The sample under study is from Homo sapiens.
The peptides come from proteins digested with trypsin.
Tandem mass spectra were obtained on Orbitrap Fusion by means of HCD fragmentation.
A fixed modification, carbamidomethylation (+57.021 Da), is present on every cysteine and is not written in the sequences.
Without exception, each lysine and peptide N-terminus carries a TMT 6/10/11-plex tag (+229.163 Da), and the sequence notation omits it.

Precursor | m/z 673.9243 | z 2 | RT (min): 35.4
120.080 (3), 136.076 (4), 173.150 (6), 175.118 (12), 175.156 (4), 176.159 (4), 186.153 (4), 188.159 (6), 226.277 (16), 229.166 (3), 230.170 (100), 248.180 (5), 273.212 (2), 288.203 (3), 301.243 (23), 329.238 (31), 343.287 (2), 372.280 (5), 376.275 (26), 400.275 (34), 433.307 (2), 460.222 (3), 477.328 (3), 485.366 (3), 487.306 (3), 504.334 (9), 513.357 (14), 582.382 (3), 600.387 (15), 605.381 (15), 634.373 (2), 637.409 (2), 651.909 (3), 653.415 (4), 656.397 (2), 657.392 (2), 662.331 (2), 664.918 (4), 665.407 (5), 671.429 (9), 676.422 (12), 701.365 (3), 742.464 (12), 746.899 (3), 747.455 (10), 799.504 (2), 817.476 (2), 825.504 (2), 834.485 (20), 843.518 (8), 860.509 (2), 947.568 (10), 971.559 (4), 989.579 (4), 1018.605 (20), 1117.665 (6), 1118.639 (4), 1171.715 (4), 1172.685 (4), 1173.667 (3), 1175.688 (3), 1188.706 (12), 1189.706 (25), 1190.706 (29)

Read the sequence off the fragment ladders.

At charge 2+, a precursor m/z of 673.9243 gives a neutral mass of 1345.834 Da.

y ions read from the C-terminal end; the starting point is water plus a proton (19.018):
y1 376.275: +357.257 = K(+229.16)
y2 504.334: +128.059 = Q
y3 605.381: +101.047 = T
y4 676.422: +71.041 = A
y5 747.455: +71.033 = A
y6 834.485: +87.030 = S
y7 947.568: +113.083 = L/I
y8 1018.605: +71.037 = A
Taking the last y ion from MH+ leaves 328.24 = V with the terminal +229.16

b-ion ladder, read starting at the N-terminus, from a single proton (1.007):
b1 329.238: +328.231 = V with the terminal +229.16
b2 400.275: +71.037 = A
b3 513.357: +113.082 = L/I
b4 600.387: +87.030 = S
b5 671.429: +71.042 = A
b6 742.464: +71.035 = A
b7 843.518: +101.054 = T
b8 971.559: +128.041 = Q
The gap from the last b ion to the whole peptide (MH+, less water) is 357.27, which corresponds to K(+229.16)

The peptide VALSAATQK is the match, with a theoretical mass of 1345.833 Da. The masses do not tell L from I, so that choice is not read from the ladders.

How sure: 99%
Fragment annotation: 376.28 (y1) | 504.33 (y2) | 605.38 (y3) | 676.42 (y4) | 747.46 (y5) | 834.49 (y6) | 947.57 (y7) | 1018.61 (y8) | 329.24 (b1) | 400.28 (b2) | 513.36 (b3) | 600.39 (b4) | 671.43 (b5) | 742.46 (b6) | 843.52 (b7) | 971.56 (b8) | 487.31 (y2-NH3) | 582.38 (b4-H2O) | 653.42 (b5-H2O) | 825.50 (b7-H2O) | 301.24 (a1) | 372.28 (a2) | 485.37 (a3) | 664.92 (parent-H2O^2) | 665.41 (parent-NH3^2) | 230.17 (cleaved tag)